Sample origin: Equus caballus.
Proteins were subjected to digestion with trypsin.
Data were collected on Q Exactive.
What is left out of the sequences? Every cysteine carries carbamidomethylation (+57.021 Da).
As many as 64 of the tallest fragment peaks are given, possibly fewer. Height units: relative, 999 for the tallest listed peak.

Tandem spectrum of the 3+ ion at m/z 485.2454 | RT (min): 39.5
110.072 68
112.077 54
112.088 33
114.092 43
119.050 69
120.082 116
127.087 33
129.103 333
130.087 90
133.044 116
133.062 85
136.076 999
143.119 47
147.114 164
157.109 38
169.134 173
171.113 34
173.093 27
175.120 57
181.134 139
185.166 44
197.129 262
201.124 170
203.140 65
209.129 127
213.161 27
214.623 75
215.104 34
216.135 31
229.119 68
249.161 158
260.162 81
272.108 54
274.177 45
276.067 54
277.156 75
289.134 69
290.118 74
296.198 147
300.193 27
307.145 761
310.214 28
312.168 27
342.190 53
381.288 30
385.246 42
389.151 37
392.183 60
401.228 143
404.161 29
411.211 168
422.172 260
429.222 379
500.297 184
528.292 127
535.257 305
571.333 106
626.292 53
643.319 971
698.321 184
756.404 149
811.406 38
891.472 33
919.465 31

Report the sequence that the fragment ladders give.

For the precursor at m/z 485.2454 in charge state 3+, the neutral mass is 1452.714 Da.

y series, reading in from the C-terminus, initial value water plus a proton (19.018):
y1 147.114: +128.096 = K
y2 307.145: +160.031 = C(+57.02)
y3 422.172: +115.027 = D
y4 535.257: +113.085 = L/I
y5 698.321: +163.064 = Y
y6 811.406: +113.085 = L/I
From: last y ion; to: whole peptide (MH+); difference: 642.32 = a stretch that the mass alone does not identify

b ions read from the N-terminal end; the starting point is a proton (1.007):
b ion 342.190: +341.183 = a stretch that the mass alone does not identify
b ion 429.222: +87.032 = S
b ion 528.292: +99.070 = V
b ion 643.319: +115.027 = D
b ion 756.404: +113.085 = L/I
b ion 919.465: +163.061 = Y

Partial sequence: [gap 341.183]SVDLYLDCK. I and L are not distinguished.

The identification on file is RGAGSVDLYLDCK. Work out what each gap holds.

341.183 = RGAG (calculated 341.181)
Its calculated mass is 1452.703 Da, and the precursor gives 1452.714.

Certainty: 99%
Annotated peaks:
* 147.114 = y1
* 307.145 = y2
* 422.172 = y3
* 535.257 = y4
* 698.321 = y5
* 811.406 = y6
* 342.190 = b4
* 429.222 = b5
* 528.292 = b6
* 643.319 = b7
* 756.404 = b8
* 919.465 = b9
* 129.103 = y1-H2O
* 130.087 = y1-NH3
* 289.134 = y2-H2O
* 290.118 = y2-NH3
* 404.161 = y3-H2O
* 411.211 = b5-H2O
* 626.292 = b7-NH3
* 401.228 = a5
* 500.297 = a6
* 891.472 = a9
* 201.124 = int. DL-CO
* 215.104 = int. VD
* 229.119 = int. DL
* 249.161 = int. LY-CO
* 276.067 = int. DC
* 277.156 = int. LY
* 389.151 = int. LDC
* 392.183 = int. DLY
* 112.088 = immonium R-NH3
* 133.044 = immonium C(cam)
* 136.076 = immonium Y